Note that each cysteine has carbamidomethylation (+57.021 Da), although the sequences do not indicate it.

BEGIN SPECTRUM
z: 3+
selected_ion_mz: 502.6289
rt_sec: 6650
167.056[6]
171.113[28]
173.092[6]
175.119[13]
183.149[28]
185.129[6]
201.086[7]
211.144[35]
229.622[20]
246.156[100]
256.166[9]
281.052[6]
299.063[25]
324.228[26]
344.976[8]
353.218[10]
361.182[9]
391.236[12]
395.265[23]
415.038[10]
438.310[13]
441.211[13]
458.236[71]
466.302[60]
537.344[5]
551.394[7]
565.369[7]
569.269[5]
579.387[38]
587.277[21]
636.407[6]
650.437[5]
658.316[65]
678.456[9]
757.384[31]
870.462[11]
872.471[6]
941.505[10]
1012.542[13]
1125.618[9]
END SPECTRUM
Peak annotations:
- b2, 171.113
- int(AE-CO), 173.092
- y1, 175.119
- int(PL-CO), 183.149
- int(LA), 185.129
- int(AE), 201.086
- int(PL), 211.144
- y4++, 229.622
- y2, 246.156
- int(LAA), 256.166
- int(PLL), 324.228
- y3, 361.182
- int(PLLA), 395.265
- y4-NH3, 441.211
- y4, 458.236
- int(PLLAA), 466.302
- b6, 565.369
- y5-H2O, 569.269
- int(PLLAAI), 579.387
- y5, 587.277
- b7, 636.407
- y6, 658.316
- y7, 757.384
- y8, 870.462
- y9, 941.505
- y10, 1012.542
- y11, 1125.618
Suggested sequence: AVPLLAAIVAEPDAR [very strong, 99%]
Formula: C68H116N18O20
Precursor error: +2.3 ppm
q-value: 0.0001
Residues the ladder does not order: A1-V2, P3-L4

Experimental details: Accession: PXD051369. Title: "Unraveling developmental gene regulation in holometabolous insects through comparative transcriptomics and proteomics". Sample organism: Bombyx mori. The sample: material: whole animal; time: egg, freshly laid (white); stage: egg. Digestion of the proteins employed trypsin. Fragmentation: HCD; instrument: Orbitrap Exploris 480.